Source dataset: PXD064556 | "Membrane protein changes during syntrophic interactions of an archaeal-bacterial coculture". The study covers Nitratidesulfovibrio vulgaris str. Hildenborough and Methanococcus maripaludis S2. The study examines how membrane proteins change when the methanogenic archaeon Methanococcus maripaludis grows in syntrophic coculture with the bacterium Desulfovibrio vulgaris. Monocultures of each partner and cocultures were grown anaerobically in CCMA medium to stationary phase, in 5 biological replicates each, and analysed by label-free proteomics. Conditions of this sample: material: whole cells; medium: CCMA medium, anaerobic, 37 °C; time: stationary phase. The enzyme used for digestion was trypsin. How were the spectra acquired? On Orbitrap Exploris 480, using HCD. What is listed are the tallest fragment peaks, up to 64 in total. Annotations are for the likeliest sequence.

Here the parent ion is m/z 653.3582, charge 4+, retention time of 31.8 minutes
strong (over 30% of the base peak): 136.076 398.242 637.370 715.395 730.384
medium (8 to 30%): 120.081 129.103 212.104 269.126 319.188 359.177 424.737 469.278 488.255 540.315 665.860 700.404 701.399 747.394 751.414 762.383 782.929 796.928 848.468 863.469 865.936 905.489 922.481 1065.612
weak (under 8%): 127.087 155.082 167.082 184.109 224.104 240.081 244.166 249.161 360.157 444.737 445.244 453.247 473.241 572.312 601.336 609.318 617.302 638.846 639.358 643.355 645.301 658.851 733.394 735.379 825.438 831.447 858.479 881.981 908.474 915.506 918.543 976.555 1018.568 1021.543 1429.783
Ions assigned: 244.166 (y_2 +PK), 398.242 (y_4 +PG), 469.278 (y_5 +A), 540.315 (y_6 +A), 637.370 (y_7 +P), 319.188 (y_7++), 751.414 (y_8 +N), 848.468 (y_9 +P), 424.737 (y_9++), 905.489 (y_10 +G), 453.247 (y_10++), 1018.568 (y_11 +I), 488.255 (b_4), 617.302 (b_5 +E), 730.384 (b_6 +I), 858.479 (b_7 +K), 609.318 (b_10++ +PDF), 665.860 (b_11++ +I), 1429.783 (b_12 +V), 715.395 (b_12++), 796.928 (b_13++ +Y), 881.981 (b_15++ +IG), 129.103 (y_1-H2O), 831.447 (y_9-NH3), 444.737 (y_10-NH3++), 127.087 (internal GP-CO), 155.082 (internal GP), 184.109 (internal PN-CO), 212.104 (internal PN), 269.126 (internal GPN), 360.157 (internal PDF), 473.241 (internal PDFI), 572.312 (internal PDFIV), 735.379 (internal PDFIVY), 120.081 (Imm-F), 136.076 (Imm-Y)
Putative peptide: KMVEEIKPDFIVYIGPNPAAPGPK
ID confidence: near certain
Molecular formula: C122H192N28O33S
Calculated monoisotopic mass: 2609.3927 Da
Precursor error: +4.2 ppm
Explained intensity: 74%
Bonds covered: 16 of 23
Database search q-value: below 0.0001
Taxon: Methanococcus maripaludis
Residues whose order the peaks leave open: K1-E4, P8-F10, P21-G22, P23-K24